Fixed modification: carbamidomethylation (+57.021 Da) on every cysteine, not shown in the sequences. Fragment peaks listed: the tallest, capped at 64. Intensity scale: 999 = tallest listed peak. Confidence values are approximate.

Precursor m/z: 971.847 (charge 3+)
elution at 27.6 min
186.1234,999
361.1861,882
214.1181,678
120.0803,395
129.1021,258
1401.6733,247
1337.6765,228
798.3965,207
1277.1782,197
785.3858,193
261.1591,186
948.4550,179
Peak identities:
948.4550 y8
1401.6733 y12
1277.1782 y23++
214.1181 b2 +NV
361.1861 b3 +F
1337.6765 y12-CH4SO
785.3858 y14-NH3++
186.1234 a2
261.1591 int FL
120.0803 imm. F
Peptide matches: {"NVFLQLNADKIAGKPENIVENM[+15.9949]INGR": "60%", "something else": "40%"}
Measured neutral mass: 2912.519 Da

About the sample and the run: Recorded for this sample: material: biological traces on historical clothing; extract: SDS-PAGE single band, trypsin digest. Peptides were generated by digestion with trypsin. Analysis was carried out on Orbitrap Astral.